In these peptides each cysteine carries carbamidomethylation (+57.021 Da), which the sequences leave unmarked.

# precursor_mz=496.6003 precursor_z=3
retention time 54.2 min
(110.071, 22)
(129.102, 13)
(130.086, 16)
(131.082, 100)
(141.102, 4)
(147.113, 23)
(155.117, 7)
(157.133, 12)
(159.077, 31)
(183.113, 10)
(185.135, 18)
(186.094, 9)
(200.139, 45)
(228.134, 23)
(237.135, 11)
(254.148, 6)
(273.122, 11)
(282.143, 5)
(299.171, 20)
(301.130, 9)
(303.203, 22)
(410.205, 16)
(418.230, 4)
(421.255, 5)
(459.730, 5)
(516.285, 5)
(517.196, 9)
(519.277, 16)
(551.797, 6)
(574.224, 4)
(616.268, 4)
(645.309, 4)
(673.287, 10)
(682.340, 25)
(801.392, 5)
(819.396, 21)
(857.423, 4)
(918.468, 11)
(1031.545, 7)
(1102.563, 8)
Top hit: SANIALVHYTDGVK
Confidence: confident
Chemical formula: C66H106N18O21 | Theoretical neutral mass: 1486.7780 Da | Backbone bonds with an ion: 11 of 13 | From protein: Large ribosomal subunit protein uL2 (rplB, Q97SV2) | Organism: Streptococcus pneumoniae | Order not fixed by the main ion series: S1-A2, G12-V13
Fragment ions: imm(H) (110.071); y1-H2O (129.102); y1-NH3 (130.086); a2 (131.082); y1 (147.113); b2 (159.077); NI-CO internal (200.139); NI internal (228.134); VH internal (237.135); b3 (273.122); ANI internal (299.171); HY internal (301.130); y3 (303.203); y7 2+ (410.205); y4 (418.230); ALVH internal (421.255); y8 2+ (459.730); y9 2+ (516.285); y5 (519.277); y10 2+ (551.797); y6 (682.340); y7-H2O (801.392); y7 (819.396); y8 (918.468); y9 (1031.545)

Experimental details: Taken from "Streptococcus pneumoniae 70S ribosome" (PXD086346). The sample derives from Streptococcus pneumoniae TIGR4. The protease here was trypsin. MS instrument: Q Exactive HF.